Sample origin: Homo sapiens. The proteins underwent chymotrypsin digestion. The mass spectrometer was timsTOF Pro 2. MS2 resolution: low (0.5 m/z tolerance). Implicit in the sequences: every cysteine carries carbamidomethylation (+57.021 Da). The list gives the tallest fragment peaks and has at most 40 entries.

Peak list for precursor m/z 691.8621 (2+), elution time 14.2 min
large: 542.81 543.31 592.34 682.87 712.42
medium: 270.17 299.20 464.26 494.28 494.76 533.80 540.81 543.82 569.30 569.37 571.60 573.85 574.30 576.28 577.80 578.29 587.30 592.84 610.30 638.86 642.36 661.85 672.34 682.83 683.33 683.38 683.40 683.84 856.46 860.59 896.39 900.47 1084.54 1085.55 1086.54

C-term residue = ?
It is methionine (M).

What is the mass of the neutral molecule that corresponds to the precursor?
Neutral mass: 1381.710 Da; formula: (m/z − 1.00728) × 2.

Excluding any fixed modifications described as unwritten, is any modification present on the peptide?
None.

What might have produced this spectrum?
AQVPSHTVVARSM, confident

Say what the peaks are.
299.20 (b3+), 464.26 (y4+), 494.28 (y9++), 533.80 (y10-H2O++), 542.81 (y10++), 573.85 (b11++), 592.34 (y11++), 682.87 (precursor-H2O++), 900.47 (y8+), 1084.54 (y10+)

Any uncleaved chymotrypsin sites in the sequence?
No missed cleavages.

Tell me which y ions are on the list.
y4, y8, y9, y10 and y11.

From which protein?
Serotransferrin (TF, P02787), residues 263 to 275.

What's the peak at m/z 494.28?
m/z 494.28 is due to y9++, that is, the last 9 residues (SHTVVARSM), charge 2+.